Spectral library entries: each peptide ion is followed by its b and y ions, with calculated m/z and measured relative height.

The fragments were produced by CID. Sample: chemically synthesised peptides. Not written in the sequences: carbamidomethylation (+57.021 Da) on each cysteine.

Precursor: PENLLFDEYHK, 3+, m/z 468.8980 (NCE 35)
147.113 [60](y1) 224.121 [20](y3++) 227.103 [180](b2) 284.172 [100](y2) 288.642 [80](y4++) 341.146 [300](b3) 346.156 [230](y5++) 419.690 [829](y6++) 447.235 [300](y3) 454.230 [999](b4)
476.232 [50](y7++) 532.774 [80](y8++) 567.314 [829](b5) 576.278 [440](y4) 589.796 [460](y9++) 629.791 [120](b10++) 654.317 [240](y10++) 691.305 [799](y5) 714.382 [60](b6) 829.409 [70](b7)
838.373 [719](y6) 951.457 [70](y7) 958.452 [30](b8) 1121.515 [20](b9)

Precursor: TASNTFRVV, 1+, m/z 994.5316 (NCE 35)
373.256 [30](y3) 374.167 [20](b4) 475.215 [30](b5) 520.324 [130](y4) 621.372 [100](y5) 622.283 [40](b6) 735.415 [80](y6) 778.384 [999](b7) 822.447 [70](y7) 877.453 [340](b8)
893.484 [80](y8)

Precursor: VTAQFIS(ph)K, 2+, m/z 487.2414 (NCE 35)
147.113 [40](y1) 201.123 [799](b2) 272.160 [110](b3) 287.635 [10](y4++) 314.111 [260](y2) 351.665 [10](y5++) 387.183 [100](y6++) 400.219 [200](b4) 427.195 [120](y3) 547.287 [60](b5)
574.264 [300](y4) 660.372 [230](b6) 702.322 [30](y5) 773.359 [999](y6) 827.370 [40](b7) 874.407 [170](y7)

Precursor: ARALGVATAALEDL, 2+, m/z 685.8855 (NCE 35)
228.146 [20](b2) 247.129 [80](y2) 299.183 [20](b3) 370.724 [30](b8++) 376.171 [130](y3) 406.243 [40](b9++) 412.267 [110](b4) 441.761 [130](b10++) 469.288 [30](b5) 489.255 [270](y4)
498.303 [220](b11++) 560.293 [180](y5) 562.825 [240](b12++) 568.357 [549](b6) 620.338 [999](b13++) 631.330 [130](y6) 639.394 [320](b7) 650.367 [40](y13++) 732.377 [140](y7) 740.441 [230](b8)
803.415 [270](y8) 811.478 [519](b9) 882.516 [759](b10) 902.483 [40](y9) 959.504 [80](y10) 995.600 [589](b11) 1072.589 [20](y11) 1124.642 [260](b12) 1143.626 [30](y12) 1239.669 [30](b13)

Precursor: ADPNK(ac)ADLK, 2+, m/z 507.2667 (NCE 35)
187.071 [20](b2) 260.197 [60](y2) 375.224 [10](y3) 414.235 [999](y7++) 446.261 [20](y4) 471.748 [30](y8++) 568.273 [60](b5) 754.337 [20](b7) 827.462 [90](y7) 867.421 [10](b8)

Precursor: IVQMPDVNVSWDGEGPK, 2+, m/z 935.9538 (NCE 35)
341.218 [210](b3) 472.259 [110](b4) 487.251 [40](y5) 602.278 [70](y6) 684.339 [20](b6) 700.328 [90](y13++) 765.848 [180](y14++) 783.407 [100](b7) 788.357 [50](y7) 829.878 [270](y15++)
875.389 [280](y8) 879.412 [30](y16++) 897.450 [20](b8) 974.458 [60](y9) 996.518 [130](b9) 1083.550 [40](b10) 1088.501 [210](y10) 1187.569 [50](y11) 1269.630 [20](b11) 1302.596 [40](y12)
1384.657 [20](b12) 1399.649 [999](y13) 1530.689 [150](y14) 1570.721 [20](b14)

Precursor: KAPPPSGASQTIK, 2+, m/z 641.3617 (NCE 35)
444.743 [30](y9++) 493.269 [90](y10++) 541.796 [999](y11++) 577.314 [100](y12++) 888.479 [30](y9) 985.531 [50](y10) 1082.584 [40](y11) 1153.621 [10](y12)

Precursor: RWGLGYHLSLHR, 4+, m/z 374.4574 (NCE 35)
156.593 [20](y2++) 175.119 [40](y1) 254.817 [90](y6+++) 309.172 [60](y7+++) 312.178 [90](y2) 313.193 [90](y5++) 328.179 [320](y8+++) 343.188 [40](b2) 357.523 [20](b9+++) 365.873 [70](y9+++)
367.193 [30](b6++) 381.722 [260](y6++) 400.209 [669](b3) 425.262 [30](y3) 435.722 [30](b7++) 440.904 [30](b11+++) 446.907 [40](y11+++) 463.254 [160](y7++) 491.764 [999](y8++) 492.264 [769](b8++)
512.294 [110](y4) 513.293 [130](b4) 535.780 [100](b9++) 548.307 [90](y9++) 570.315 [90](b5) 576.817 [30](y10++) 592.322 [10](b10++) 625.378 [80](y5) 733.378 [20](b6)

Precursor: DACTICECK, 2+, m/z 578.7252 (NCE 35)
187.071 [30](b2) 307.143 [80](y2) 347.102 [180](b3) 436.186 [120](y3) 448.150 [90](b4) 485.693 [999](y7++) 521.212 [30](y8++) 561.234 [230](b5) 596.217 [599](y4) 709.301 [280](y5)
721.264 [70](b6) 810.348 [500](y6) 850.307 [50](b7) 970.379 [130](y7) 1010.338 [90](b8)

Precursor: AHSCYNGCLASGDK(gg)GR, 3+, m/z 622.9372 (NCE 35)
209.103 [140](b2) 232.140 [60](y2) 237.643 [40](y3++) 295.156 [30](y4++) 296.135 [50](b3) 310.118 [30](b5++) 323.667 [40](y5++) 367.183 [260](y6++) 395.650 [200](b7++) 402.702 [210](y7++)
456.166 [40](b4) 459.244 [140](y8++) 474.278 [250](y3) 475.666 [170](b8++) 532.208 [190](b9++) 539.259 [80](y9++) 567.770 [350](y10++) 589.305 [240](y4) 611.242 [829](b11++) 646.327 [569](y5)
697.267 [70](b13++) 706.323 [130](y12++) 733.359 [999](y6) 786.338 [250](y13++) 790.294 [90](b7) 804.396 [609](y7) 818.336 [120](b14++) 829.854 [679](y14++) 846.846 [30](b15++) 898.384 [10](y15++)
917.480 [140](y8) 950.324 [160](b8) 1063.408 [140](b9) 1134.446 [80](b10) 1221.478 [10](b11)

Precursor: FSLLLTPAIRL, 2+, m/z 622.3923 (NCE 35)
235.108 [20](b2) 285.192 [10](y5++) 288.203 [100](y2) 335.716 [20](y6++) 348.192 [90](b3) 392.258 [10](y7++) 401.287 [40](y3) 448.800 [10](y8++) 461.276 [200](b4) 472.324 [50](y4)
505.342 [60](y9++) 548.858 [50](y10++) 556.845 [539](b10++) 569.377 [899](y5) 574.360 [609](b5) 670.425 [999](y6) 675.408 [330](b6) 772.460 [30](b7) 783.509 [629](y7) 843.497 [30](b8)
896.593 [180](y8) 956.582 [140](b9) 1009.677 [40](y9) 1096.709 [10](y10) 1112.683 [20](b10)

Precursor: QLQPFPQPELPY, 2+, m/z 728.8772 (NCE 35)
242.150 [20](b2) 279.134 [679](y2) 370.208 [160](b3) 392.218 [110](y3) 614.330 [460](b5) 618.313 [749](y5) 711.382 [70](b6) 746.372 [10](y6) 839.441 [669](b7) 843.425 [539](y7)
1065.536 [130](b9) 1087.546 [320](y9) 1178.620 [999](b10)